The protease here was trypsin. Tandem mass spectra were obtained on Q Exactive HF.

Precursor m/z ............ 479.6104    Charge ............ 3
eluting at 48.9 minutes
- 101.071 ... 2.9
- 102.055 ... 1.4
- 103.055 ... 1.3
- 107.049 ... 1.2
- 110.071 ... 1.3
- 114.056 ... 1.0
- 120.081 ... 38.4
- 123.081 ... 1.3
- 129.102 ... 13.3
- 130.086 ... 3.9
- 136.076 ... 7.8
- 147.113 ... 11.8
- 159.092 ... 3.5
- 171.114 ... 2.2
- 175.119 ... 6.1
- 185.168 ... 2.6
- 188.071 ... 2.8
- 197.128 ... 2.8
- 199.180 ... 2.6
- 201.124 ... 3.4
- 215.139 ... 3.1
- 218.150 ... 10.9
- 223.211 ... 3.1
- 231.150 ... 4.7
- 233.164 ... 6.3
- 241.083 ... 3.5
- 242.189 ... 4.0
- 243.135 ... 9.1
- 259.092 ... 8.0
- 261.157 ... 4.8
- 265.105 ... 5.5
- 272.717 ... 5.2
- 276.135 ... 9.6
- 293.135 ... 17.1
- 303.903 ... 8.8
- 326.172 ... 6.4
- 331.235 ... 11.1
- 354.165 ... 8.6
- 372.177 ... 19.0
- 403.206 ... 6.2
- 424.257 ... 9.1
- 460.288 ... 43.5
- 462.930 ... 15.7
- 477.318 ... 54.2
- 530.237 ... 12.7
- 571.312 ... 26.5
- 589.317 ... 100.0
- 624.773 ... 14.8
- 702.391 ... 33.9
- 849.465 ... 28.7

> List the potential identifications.
KLAFQFLEELAK
Estimated probability: 99%
Other candidates: nothing close

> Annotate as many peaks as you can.
147.113 -> y1 | 218.150 -> y2 | 331.235 -> y3 | 589.317 -> y5 | 702.391 -> y6 | 849.465 -> y7 | 242.189 -> b2 | 460.288 -> b4 | 129.102 -> y1-H2O | 130.086 -> y1-NH3 | 201.124 -> y2-NH3 | 571.312 -> y5-H2O | 215.139 -> internal-LE-CO | 233.164 -> internal-FL-CO | 241.083 -> internal-EE-H2O | 243.135 -> internal-LE | 259.092 -> internal-EE | 261.157 -> internal-FL | 276.135 -> internal-FQ | 354.165 -> internal-LEE-H2O | 372.177 -> internal-LEE | 101.071 -> immonium Q | 102.055 -> immonium E | 120.081 -> immonium F

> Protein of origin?
Uncharacterized protein (PPAR00522_LOCUS21418, A0A7S0YQF9, Polytomella parva), residues 83 to 94.

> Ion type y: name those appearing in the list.
y1, y2, y3, y5, y6 and y7.